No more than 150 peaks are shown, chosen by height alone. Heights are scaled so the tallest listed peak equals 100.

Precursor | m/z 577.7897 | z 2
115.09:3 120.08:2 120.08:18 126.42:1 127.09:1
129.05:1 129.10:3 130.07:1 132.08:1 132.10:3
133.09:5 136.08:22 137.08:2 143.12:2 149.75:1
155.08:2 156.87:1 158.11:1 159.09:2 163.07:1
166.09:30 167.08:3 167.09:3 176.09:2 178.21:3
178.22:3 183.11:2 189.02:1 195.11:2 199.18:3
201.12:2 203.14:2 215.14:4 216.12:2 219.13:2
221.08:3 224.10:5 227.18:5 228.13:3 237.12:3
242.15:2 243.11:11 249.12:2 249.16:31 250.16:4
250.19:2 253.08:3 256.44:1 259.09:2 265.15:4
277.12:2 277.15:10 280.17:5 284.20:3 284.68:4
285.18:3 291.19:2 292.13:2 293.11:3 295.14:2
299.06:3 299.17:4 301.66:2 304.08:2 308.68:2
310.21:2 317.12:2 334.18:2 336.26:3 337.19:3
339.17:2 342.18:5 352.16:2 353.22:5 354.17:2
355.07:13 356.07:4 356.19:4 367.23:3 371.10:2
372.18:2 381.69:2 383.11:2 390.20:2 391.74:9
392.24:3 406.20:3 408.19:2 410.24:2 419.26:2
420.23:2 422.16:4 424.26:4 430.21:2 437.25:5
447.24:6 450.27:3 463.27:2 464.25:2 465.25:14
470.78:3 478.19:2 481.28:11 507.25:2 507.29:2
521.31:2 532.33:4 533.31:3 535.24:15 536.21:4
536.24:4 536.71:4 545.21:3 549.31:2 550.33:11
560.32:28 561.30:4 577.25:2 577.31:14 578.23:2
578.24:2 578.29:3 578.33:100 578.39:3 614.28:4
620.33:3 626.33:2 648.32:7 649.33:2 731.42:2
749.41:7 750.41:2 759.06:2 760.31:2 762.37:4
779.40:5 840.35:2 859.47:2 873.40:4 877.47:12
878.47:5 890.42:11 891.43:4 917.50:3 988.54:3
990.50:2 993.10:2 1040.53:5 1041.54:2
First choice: LYEEINQVF (prob. 0.99)
Elemental formula: C54H79N11O17
Calculated monoisotopic mass: 1153.5655 Da
Mass error: -0.6 ppm
Intensity explained: 28%
Bonds covered: 7 of 8
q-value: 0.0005
Protein: Cytochrome P450 20A1 (CYP20A1, Q6UW02)
Location: 302-310
Species: Homo sapiens
Precursor neutral mass: 1153.565 Da
Order not shown by the fragments: L1-Y2
Peak annotations: 120.08 imm. F, 136.08 imm. Y, 137.08 imm. Y iso1, 166.09 y1, 167.09 y1 iso1, 249.16 a2, 250.16 a2 iso1, 265.15 y2, 277.15 b2, 342.18 internal NQV, 354.17 internal EEI-H2O, 356.19 internal INQ, 372.18 internal EEI, 406.20 b3, 422.16 internal YEE, 507.25 y4, 535.24 b4, 536.24 b4 iso1, 620.33 a5, 648.32 b5, 649.33 b5 iso1, 762.37 b6, 873.40 b7-NH3, 890.42 b7, 891.43 b7 iso1

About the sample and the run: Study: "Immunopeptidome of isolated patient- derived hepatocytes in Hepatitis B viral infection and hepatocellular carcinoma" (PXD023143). The specimen is from Homo sapiens. Experimental condition: extract: HLA-I bound peptides (immunoprecipitation). The peptides were measured without protease digestion. Acquisition details: instrument Orbitrap Fusion Lumos, fragmentation HCD.